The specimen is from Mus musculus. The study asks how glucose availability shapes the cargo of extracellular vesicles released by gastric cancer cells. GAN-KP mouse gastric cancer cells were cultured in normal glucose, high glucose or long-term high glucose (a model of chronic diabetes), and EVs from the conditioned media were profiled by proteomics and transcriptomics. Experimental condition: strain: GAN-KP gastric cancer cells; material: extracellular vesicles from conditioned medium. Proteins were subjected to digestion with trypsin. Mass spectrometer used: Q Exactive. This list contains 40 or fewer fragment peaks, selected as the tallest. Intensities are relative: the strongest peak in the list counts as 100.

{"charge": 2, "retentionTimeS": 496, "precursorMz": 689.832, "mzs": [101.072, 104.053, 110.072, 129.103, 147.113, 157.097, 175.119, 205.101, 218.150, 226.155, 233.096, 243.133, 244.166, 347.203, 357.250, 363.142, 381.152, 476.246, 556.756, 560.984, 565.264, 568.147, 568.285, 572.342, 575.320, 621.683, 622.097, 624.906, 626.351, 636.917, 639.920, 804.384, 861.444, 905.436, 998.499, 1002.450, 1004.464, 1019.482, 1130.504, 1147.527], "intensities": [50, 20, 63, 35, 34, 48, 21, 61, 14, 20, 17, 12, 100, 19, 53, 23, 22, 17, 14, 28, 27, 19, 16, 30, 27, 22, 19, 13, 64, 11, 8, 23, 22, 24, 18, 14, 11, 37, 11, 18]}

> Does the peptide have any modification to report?
Negative.

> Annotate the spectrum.
* 244.17 = y2+
* 110.07 = imm H
* 129.10 = y1-H2O+
* 147.11 = y1+
* 363.14 = b3-H2O+
* 381.15 = b3+
* 861.44 = y8+
* 226.16 = y2-H2O+
* 104.05 = imm M
* 998.50 = y9+
* 568.29 = y10++
* 1004.46 = b9+

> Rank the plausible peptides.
{"NEHHTALSNMPK": "99%"}